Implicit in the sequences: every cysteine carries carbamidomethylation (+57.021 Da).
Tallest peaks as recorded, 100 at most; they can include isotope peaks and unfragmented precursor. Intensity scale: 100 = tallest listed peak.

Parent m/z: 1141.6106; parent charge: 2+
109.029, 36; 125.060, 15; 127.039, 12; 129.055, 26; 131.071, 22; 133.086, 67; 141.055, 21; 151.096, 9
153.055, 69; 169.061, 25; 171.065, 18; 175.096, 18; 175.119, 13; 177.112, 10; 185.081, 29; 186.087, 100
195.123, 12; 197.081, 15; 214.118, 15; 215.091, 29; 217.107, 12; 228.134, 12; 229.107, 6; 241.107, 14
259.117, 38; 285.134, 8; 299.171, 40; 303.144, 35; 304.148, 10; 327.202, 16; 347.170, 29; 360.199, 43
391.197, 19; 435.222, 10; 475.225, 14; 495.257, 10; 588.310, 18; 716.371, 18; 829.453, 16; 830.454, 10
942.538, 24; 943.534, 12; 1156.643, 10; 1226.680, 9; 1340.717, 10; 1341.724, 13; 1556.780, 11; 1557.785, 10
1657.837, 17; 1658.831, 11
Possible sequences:
  GQIVNLTTDNANVLLQIDNAR (very high)
Mods: none | Formula: C96H164N30O34 | Calculated monoisotopic mass: 2281.2026 Da | Matched intensity: 39% | Backbone bonds with an ion: 12 of 20 | Taxon: Rattus norvegicus | Order not fixed by the main ion series: G1-Q2, V4-L6, T7-D9, A11-V13, N19-A20
Identified fragments: 169.06 b2-NH3 | 175.12 y1 | 186.09 b2 | 299.17 b3 | 327.20 int IVN | 360.20 y3 | 475.23 y4 | 495.26 b5-NH3 | 588.31 y5 | 716.37 y6 | 829.45 y7 | 830.45 y7+i | 942.54 y8 | 943.53 y8+i | 1226.68 y11 | 1340.72 y12 | 1341.72 y12+i | 1657.84 y15 | 1658.83 y15+i

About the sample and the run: This sample is of Rattus norvegicus origin. Sample details: method: nanoLC-MS/MS, data-dependent acquisition, label-free. Digest: trypsin.